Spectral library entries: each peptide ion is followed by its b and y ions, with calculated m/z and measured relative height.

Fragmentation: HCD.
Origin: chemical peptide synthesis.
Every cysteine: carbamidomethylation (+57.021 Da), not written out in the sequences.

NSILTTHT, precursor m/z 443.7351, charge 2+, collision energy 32
120.066	92	y1
202.082	524	b2
257.124	819	y2
315.166	293	b3
358.172	410	y3
459.220	590	y4
572.304	999	y5
685.388	221	y6
772.420	82	y7

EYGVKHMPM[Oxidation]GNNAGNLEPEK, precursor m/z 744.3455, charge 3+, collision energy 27
147.113	106	y1
276.155	34	y2
293.113	59	b2
350.135	62	b3
373.208	999	y3
502.251	91	y4
545.246	36	b9^2
573.757	38	b10^2
615.335	42	y5
630.779	94	b11^2
687.800	88	b12^2
693.820	691	y13^2
729.378	41	y6
759.340	82	y14^2
786.399	391	y7
808.851	101	b15^2
827.869	59	y15^2
845.397	302	b7
857.436	244	y8
865.393	72	b16^2
891.917	125	y16^2
929.914	217	b17^2
941.451	41	y17^2
969.962	290	y18^2
971.479	199	y9
1142.544	134	y11
1289.579	41	y12

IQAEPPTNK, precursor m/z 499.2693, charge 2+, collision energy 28
147.113	12	y1
242.150	445	b2
261.156	24	y2
278.658	49	y5^2
313.187	125	b3
343.179	1	y6^2
362.203	9	y3
442.230	66	b4
442.727	69	y8^2
459.256	70	y4
539.282	44	b5
556.309	999	y5
636.335	2	b6
685.352	94	y6
737.383	5	b7
756.389	811	y7
851.426	2	b8
884.447	67	y8

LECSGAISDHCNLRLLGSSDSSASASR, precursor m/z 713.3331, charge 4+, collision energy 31
175.119	622	y1
243.134	734	b2
262.151	82	y2
333.188	96	y3
403.165	154	b3
420.220	392	y4
491.257	292	y5
578.289	272	y6
619.305	83	y13^2
639.978	238	y18^3
665.321	657	y7
678.320	95	y19^3
697.355	77	y14^2
707.331	253	y20^3
745.026	213	y21^3
768.705	81	y22^3
780.348	112	y8
787.712	282	y23^3
810.919	225	y16^2
816.723	296	y24^3
867.380	125	y9
870.066	287	y25^3
890.934	424	y17^2
959.463	939	y18^2
1011.434	269	y11
1016.977	291	y19^2
1060.493	999	y20^2
1117.035	255	y21^2
1124.518	102	y12
1181.064	206	y23^2
1224.580	194	y24^2

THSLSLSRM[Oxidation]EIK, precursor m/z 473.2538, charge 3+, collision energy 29
147.113	218	y1
239.114	589	b2
260.197	283	y2
326.146	55	b3
441.743	23	b8^2
490.266	39	y8^2
515.261	24	b9^2
526.262	49	b5
536.275	30	y4
546.808	90	y9^2
579.782	281	b10^2
590.324	999	y10^2
636.324	68	b11^2
658.853	48	y11^2

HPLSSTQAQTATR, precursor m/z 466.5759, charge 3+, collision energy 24
175.119	48	y1
218.121	6	b4^2
224.629	38	y4^2
235.119	131	b2
276.167	116	y2
288.659	53	y5^2
312.161	44	b6^2
324.177	36	y6^2
347.204	316	y3
348.203	79	b3
376.190	157	b7^2
388.206	26	y7^2
411.709	204	b8^2
435.235	69	b4
438.730	7	y8^2
448.251	999	y4
475.738	23	b9^2
522.267	179	b5
526.262	59	b10^2
576.310	729	y5
612.304	43	b12^2
623.315	246	b6
630.831	16	y12^2
647.347	693	y6
751.373	421	b7
775.406	72	y7
822.410	155	b8
950.469	25	b9

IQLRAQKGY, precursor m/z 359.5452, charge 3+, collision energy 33
182.081	999	y1
239.103	666	y2
242.150	133	b2
355.719	7	b6^2
361.701	52	y6^2
367.198	335	y3
418.243	508	y7^2
448.277	8	b8^2
482.272	304	y8^2
495.256	16	y4
511.335	8	b4
566.293	45	y5
710.431	26	b6
722.394	108	y6
835.478	62	y7

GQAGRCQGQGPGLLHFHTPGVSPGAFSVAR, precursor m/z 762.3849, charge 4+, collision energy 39
175.119	307	y1
186.087	416	b2
246.156	71	y2
290.166	20	y5^2
314.146	18	b4
315.642	18	b6^2
345.224	55	y3
402.722	536	y8^2
408.182	57	b8^2
432.257	331	y4
446.238	72	y9^2
470.247	68	b5
500.723	14	b10^2
549.249	9	b11^2
572.809	40	y12^2
577.760	28	b12^2
579.325	433	y5
630.278	93	b6
634.302	45	b13^2
634.976	17	b18^3
650.362	273	y6
667.327	45	b19^3
690.844	33	b14^2
691.862	19	y14^2
707.383	869	y7
748.368	22	b22^3
758.336	142	b7
759.373	199	b15^2
804.436	999	y8
815.358	163	b8
832.907	89	b16^2
890.468	15	y17^2
891.468	365	y9
901.437	112	b17^2
901.438	112	b27^3
934.461	15	b28^3
943.416	225	b9
951.961	46	b18^2
990.537	42	y10
1000.438	156	b10
1028.998	31	b20^2
1047.558	115	y11
1078.532	19	b21^2
1144.611	375	y12
1154.512	38	b12
1245.659	71	y13
1267.596	48	b13
1380.680	131	b14
1382.718	94	y14
1517.739	43	b15
1529.786	26	y15
1664.807	14	b16
1666.845	14	y16

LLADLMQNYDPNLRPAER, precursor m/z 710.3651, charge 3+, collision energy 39
175.119	313	y1
227.175	170	b2
298.213	23	b3
413.239	58	b4
472.251	167	y4
476.770	999	y8^2
672.836	38	y11^2
736.866	54	y12^2
802.386	53	y13^2
858.928	64	y14^2
916.441	25	y15^2
952.532	92	y8

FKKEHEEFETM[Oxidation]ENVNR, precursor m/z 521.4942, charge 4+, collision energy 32
175.119	192	y1
194.619	17	y3^2
251.640	23	y4^2
276.171	131	b2
289.162	556	y2
316.162	6	y5^2
335.687	95	b5^2
359.178	10	b8^3
388.230	780	y3
389.679	44	y6^2
400.208	84	b6^2
402.193	37	b9^3
404.266	9	b3
435.875	39	b10^3
440.203	15	y7^2
464.730	133	b7^2
484.887	43	b11^3
502.273	886	y4
517.556	23	y12^3
527.901	25	b12^3
538.264	347	b8^2
578.259	6	y9^2
598.938	8	b14^3
602.785	591	b9^2
631.316	999	y5
653.309	659	b10^2
670.367	54	b5
726.827	168	b11^2
778.351	45	y6
791.348	77	b12^2
799.410	30	b6
848.370	36	b13^2
879.399	6	y7
928.452	46	b7
1075.521	19	b8
1204.563	19	b9
1305.611	10	b10